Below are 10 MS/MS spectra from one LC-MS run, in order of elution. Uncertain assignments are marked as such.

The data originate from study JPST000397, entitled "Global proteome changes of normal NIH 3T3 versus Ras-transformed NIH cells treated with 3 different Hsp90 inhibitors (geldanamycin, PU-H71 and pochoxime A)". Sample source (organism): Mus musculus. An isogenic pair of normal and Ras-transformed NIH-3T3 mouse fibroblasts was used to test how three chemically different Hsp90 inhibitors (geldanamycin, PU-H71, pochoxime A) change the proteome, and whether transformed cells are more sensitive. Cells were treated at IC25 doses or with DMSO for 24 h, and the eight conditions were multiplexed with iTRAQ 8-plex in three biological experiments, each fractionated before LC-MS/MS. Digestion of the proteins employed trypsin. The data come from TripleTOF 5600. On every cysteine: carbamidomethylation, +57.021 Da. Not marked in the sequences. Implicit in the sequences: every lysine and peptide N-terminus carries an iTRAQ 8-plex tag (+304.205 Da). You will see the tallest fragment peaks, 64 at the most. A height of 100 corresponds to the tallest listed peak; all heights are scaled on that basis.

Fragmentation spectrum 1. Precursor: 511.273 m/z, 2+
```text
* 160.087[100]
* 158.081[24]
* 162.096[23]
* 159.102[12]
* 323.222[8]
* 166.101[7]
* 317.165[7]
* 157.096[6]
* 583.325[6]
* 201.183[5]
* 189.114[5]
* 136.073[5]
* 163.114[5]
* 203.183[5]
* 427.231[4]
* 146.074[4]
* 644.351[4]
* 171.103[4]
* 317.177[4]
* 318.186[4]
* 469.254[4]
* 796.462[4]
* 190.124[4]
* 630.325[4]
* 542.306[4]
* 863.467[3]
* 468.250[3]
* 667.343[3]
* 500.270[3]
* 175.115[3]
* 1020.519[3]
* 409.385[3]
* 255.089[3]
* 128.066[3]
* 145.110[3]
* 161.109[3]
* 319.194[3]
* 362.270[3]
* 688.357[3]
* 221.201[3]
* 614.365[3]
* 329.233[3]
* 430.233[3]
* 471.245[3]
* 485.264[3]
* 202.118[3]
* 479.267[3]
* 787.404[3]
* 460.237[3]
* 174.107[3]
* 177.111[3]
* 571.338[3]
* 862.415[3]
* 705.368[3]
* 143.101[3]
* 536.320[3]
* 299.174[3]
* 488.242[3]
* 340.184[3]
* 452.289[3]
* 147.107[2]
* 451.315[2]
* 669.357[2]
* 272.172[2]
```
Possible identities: no confident match
Neutral mass: 1020.531 Da

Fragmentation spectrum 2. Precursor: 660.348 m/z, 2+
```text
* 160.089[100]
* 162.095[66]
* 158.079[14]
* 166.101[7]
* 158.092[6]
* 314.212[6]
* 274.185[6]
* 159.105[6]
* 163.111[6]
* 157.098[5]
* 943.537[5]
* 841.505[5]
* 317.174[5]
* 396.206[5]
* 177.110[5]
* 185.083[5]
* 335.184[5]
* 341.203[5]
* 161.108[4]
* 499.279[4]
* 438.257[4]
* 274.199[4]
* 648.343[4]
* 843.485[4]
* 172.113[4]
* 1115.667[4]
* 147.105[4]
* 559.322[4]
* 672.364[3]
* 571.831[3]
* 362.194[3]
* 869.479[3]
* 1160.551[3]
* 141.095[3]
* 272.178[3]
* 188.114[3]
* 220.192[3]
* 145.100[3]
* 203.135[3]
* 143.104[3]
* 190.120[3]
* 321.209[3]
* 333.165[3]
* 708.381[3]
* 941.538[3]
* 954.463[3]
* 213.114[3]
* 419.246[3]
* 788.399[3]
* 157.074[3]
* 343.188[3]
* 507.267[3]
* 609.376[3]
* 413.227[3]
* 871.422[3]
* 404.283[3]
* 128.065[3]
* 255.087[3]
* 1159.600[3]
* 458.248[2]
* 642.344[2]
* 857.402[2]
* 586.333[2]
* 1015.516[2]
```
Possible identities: unassigned
Neutral mass: 1318.681 Da

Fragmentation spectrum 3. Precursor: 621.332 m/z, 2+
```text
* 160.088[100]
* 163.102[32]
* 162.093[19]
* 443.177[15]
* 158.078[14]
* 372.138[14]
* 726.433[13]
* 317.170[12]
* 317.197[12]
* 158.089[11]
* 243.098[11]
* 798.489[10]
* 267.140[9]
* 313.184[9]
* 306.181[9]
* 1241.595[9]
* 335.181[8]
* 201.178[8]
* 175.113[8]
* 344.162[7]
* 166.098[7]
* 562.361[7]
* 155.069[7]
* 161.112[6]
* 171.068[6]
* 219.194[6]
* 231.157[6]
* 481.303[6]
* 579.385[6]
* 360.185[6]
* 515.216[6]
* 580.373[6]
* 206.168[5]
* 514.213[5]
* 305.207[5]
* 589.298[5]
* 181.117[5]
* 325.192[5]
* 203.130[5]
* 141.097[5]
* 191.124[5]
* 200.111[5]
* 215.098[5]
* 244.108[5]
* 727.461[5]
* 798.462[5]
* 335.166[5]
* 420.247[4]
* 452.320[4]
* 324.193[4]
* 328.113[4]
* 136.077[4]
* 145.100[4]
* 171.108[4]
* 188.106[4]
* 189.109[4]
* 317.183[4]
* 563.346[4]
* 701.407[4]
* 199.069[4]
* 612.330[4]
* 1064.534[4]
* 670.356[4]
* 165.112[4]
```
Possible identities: no peptide assigned
Neutral mass: 1240.649 Da

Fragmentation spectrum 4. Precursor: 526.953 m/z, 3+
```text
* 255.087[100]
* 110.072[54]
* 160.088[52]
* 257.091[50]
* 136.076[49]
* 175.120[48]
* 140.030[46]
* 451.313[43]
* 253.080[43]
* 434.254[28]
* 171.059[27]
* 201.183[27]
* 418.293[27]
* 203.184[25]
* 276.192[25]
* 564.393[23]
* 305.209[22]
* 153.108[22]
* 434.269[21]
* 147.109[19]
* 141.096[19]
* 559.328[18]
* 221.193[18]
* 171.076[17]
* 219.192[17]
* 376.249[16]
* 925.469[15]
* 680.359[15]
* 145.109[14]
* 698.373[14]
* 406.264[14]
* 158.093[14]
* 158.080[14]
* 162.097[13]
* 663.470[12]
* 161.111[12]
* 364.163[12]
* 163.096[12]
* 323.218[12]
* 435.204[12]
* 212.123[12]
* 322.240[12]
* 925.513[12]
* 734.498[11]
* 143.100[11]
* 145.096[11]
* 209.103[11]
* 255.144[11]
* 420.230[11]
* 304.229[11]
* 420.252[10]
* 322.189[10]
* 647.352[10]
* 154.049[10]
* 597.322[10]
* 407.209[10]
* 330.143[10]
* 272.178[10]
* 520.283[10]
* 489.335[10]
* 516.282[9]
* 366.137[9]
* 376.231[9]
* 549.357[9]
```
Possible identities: none found
Neutral mass: 1577.837 Da

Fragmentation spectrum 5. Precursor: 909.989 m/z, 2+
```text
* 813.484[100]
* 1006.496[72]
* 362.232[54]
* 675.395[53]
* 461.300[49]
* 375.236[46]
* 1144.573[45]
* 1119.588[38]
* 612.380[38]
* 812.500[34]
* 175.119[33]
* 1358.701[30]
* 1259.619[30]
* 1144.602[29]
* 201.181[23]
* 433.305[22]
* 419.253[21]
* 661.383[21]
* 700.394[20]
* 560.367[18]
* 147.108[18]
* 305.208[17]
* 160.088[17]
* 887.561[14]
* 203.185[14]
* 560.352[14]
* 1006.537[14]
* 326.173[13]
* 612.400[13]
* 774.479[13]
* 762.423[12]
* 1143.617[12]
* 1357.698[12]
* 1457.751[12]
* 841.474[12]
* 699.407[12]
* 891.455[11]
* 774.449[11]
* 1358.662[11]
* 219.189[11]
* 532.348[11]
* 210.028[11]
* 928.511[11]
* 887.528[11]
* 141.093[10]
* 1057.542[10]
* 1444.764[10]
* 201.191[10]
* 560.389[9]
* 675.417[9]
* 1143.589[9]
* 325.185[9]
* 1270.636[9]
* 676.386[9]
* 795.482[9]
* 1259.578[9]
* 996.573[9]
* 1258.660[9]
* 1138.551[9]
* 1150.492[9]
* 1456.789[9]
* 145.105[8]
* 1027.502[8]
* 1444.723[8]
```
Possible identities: no confident match
Neutral mass: 1817.963 Da

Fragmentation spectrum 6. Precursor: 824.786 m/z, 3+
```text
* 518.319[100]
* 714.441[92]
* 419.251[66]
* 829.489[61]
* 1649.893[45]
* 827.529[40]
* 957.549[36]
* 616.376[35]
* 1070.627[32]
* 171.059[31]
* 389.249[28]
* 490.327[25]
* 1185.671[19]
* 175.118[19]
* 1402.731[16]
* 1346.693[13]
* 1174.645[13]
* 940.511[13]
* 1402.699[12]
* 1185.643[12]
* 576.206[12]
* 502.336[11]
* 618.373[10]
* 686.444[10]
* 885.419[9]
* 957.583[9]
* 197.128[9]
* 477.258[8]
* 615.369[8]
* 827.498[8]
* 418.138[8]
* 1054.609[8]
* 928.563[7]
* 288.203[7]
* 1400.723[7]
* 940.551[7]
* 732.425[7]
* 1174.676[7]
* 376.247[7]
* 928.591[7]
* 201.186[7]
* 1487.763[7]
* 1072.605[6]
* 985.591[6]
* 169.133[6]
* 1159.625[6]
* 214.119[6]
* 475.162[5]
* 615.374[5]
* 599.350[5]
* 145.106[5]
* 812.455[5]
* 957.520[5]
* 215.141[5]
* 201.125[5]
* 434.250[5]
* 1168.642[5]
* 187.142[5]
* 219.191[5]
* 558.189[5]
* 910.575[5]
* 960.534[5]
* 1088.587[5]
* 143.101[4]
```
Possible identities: none found
Neutral mass: 2471.336 Da

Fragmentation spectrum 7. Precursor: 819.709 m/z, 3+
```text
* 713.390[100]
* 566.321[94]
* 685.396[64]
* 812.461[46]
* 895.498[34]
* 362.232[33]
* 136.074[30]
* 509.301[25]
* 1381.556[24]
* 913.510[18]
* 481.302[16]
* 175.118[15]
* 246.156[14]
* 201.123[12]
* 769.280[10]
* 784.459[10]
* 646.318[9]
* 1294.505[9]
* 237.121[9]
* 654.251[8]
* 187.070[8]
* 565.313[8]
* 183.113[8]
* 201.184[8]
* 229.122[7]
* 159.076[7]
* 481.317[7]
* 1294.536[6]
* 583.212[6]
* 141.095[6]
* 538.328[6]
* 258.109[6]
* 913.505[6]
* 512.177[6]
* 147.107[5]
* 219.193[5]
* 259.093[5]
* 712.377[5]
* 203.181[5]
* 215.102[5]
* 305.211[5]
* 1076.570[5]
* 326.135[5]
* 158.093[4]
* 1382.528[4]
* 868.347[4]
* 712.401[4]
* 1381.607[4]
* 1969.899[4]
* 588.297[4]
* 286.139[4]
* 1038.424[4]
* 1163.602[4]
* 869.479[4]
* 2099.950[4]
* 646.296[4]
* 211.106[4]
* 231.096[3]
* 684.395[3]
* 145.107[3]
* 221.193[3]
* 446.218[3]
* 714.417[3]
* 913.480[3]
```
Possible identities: none found
Neutral mass: 2456.105 Da

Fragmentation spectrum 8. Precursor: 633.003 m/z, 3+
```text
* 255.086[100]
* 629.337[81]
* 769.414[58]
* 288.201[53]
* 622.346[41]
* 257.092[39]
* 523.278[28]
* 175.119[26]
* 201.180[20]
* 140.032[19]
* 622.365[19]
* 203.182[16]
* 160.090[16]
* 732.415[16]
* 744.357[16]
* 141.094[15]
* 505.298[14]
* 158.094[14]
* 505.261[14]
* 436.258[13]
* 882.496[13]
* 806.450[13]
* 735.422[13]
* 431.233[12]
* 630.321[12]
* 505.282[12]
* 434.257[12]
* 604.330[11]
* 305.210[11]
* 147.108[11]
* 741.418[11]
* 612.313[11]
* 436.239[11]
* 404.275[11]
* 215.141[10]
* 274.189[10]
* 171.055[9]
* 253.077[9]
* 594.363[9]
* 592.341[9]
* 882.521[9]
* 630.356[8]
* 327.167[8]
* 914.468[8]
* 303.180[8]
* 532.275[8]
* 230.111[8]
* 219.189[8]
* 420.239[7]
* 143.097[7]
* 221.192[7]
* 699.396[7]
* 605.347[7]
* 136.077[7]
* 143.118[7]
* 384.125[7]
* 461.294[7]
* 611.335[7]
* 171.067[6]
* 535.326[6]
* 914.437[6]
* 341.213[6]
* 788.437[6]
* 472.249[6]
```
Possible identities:
* MGIYILDPSWEIR, 25%
Neutral mass: 1895.987 Da
What each peak is: imm. Y (136.077) | y1-NH3 (158.094) | y1 (175.119) | y2 (288.201) | intact tag (305.210) | b1 (436.258) | a4 (741.418) | b4 (769.414) | b5 (882.496)

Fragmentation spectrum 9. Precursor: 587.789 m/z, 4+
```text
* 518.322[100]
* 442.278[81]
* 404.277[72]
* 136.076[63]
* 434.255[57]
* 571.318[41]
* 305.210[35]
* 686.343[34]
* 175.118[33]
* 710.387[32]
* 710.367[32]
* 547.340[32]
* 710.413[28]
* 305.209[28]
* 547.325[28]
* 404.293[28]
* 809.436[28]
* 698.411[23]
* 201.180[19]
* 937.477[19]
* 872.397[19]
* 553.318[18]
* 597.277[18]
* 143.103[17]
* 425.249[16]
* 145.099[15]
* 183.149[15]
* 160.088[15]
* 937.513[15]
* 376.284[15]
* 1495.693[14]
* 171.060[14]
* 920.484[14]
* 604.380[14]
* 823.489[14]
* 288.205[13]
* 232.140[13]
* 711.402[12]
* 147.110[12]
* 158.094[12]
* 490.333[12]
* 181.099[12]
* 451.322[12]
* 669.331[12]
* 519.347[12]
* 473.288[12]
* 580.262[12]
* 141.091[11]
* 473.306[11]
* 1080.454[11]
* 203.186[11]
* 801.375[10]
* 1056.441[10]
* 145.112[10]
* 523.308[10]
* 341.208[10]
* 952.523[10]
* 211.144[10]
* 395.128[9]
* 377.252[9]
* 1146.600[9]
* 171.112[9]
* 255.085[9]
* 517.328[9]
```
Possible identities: unassigned
Neutral mass: 2347.127 Da

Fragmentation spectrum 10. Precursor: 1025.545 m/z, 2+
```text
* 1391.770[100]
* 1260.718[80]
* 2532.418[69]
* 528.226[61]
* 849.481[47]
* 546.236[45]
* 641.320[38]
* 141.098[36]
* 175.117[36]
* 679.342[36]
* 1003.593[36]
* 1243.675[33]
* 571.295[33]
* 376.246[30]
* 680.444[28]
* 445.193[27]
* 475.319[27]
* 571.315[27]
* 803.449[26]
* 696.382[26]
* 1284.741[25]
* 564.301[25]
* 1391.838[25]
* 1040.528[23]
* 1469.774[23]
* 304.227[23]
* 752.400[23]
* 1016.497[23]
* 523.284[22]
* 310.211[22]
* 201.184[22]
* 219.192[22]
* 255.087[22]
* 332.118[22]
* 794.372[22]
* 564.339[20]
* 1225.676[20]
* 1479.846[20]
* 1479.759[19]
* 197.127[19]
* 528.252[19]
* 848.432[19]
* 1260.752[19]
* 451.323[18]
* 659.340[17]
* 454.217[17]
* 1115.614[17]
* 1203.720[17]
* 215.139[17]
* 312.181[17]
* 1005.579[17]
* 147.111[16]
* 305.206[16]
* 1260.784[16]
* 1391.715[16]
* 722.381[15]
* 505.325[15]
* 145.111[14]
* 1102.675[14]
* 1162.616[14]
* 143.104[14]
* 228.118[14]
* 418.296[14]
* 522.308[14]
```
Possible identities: no reliable match
Neutral mass: 2049.075 Da